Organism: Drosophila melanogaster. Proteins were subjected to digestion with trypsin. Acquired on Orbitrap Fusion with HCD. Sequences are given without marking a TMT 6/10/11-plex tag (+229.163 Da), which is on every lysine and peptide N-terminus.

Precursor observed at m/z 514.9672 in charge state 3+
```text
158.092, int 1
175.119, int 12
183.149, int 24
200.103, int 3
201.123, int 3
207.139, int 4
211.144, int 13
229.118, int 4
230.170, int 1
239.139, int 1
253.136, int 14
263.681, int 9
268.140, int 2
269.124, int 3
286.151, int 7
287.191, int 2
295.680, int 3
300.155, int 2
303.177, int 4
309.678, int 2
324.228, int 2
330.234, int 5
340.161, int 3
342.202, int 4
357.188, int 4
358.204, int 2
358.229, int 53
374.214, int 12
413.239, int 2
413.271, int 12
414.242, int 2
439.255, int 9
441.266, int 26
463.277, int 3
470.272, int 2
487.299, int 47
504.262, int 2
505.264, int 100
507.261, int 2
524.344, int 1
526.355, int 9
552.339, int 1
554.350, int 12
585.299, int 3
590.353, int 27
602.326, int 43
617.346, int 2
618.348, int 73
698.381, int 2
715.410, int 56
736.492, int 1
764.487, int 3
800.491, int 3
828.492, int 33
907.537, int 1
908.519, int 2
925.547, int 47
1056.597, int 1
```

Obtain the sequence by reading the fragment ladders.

The precursor appears at m/z 514.9672 with charge 3+; its neutral mass is 1541.880 Da.

The y series goes from the C-terminus, and its starting value is water plus a proton (19.018):
y1 175.119: +156.101 = R
y2 303.177: +128.058 = Q
y3 374.214: +71.037 = A
y4 487.299: +113.085 = L/I
y5 602.326: +115.027 = D
y? 925.547: +323.221 = an unassigned stretch
End of the y ladder to MH+: 617.34 = an unassigned stretch

b ions read from the N-terminal end; the starting point is a proton (1.007):
b1 287.191: +286.184 = G with the terminal +229.16
b2 358.229: +71.038 = A
b3 505.264: +147.035 = M(+15.99)
b4 618.348: +113.084 = L/I
b6 828.492: +210.144 = perhaps L/I + P (order unknown)
b8 1056.597: +228.105 = perhaps D + L/I, or E + V, or M + P, or N + N (order unknown)

b 828.492 plus y 602.326 differs from the neutral mass plus two protons by 113.08 = L/I

These steps get as far as GAM[Oxidation]L[210.144]LDLAQR, leaving the gaps open. Leu and Ile weigh the same, so both are written L.

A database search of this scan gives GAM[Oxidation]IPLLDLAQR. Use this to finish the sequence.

210.144 = PL (calculated 210.137)
Total: 1541.880 Da calculated, 1541.880 Da from the precursor.

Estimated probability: 99%
Ion assignments: y(1)-17 at 158.092 | y(1) at 175.119 | internal IP-28 at 183.149 | internal AQ at 200.103 | internal LD-28 at 201.123 | internal IP at 211.144 | internal LD at 229.118 | whole tag at 230.170 | y(2)-17 at 286.151 | b(1) at 287.191 | internal DLA at 300.155 | y(2) at 303.177 | internal IPL at 324.228 | a(2) at 330.234 | internal LLD at 342.202 | y(3)-17 at 357.188 | y(6)^2+ at 358.204 | b(2) at 358.229 | y(3) at 374.214 | internal LDLA at 413.239 | internal PLLD at 439.255 | b(3)-64 at 441.266 | y(8)^2+ at 463.277 | y(4)-17 at 470.272 | y(4) at 487.299 | b(3) at 505.264 | internal PLLDL at 552.339 | b(4)-64 at 554.350 | y(5)-17 at 585.299 | a(4) at 590.353 | y(5) at 602.326 | b(4) at 618.348 | y(6)-17 at 698.381 | b(6)-64 at 764.487 | a(6) at 800.491 | b(6) at 828.492 | y(8)-18 at 907.537 | y(8)-17 at 908.519 | y(8) at 925.547 | b(8) at 1056.597